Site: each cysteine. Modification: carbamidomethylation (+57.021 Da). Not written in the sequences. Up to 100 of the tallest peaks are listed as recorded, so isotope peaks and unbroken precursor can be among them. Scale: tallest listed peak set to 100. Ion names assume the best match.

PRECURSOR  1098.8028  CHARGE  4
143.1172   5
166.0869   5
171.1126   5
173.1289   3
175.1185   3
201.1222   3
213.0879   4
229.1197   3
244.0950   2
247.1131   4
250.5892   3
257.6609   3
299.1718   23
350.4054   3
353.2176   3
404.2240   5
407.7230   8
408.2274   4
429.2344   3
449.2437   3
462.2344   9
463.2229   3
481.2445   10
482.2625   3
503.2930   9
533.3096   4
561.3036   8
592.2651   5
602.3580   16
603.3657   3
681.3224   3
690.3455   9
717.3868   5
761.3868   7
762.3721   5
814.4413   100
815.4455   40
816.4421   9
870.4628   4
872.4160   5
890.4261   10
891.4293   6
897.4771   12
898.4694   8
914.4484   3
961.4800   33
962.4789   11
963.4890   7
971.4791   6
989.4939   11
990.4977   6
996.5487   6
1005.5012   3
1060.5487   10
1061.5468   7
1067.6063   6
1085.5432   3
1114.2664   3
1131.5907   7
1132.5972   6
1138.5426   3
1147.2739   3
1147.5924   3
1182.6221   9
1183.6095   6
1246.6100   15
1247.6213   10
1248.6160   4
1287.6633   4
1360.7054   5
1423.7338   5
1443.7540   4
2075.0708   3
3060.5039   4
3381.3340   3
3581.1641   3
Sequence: none found

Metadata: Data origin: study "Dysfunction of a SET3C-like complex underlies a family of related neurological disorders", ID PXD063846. Material from Mus musculus was analysed. Conditions of this sample: strain: Flp-In T-REx 293; material: cells; genotype: TBLR1 knockout; treatment: bait: wild-type TBLR1-mCherry. Digestion was done with trypsin. Frag. method: HCD.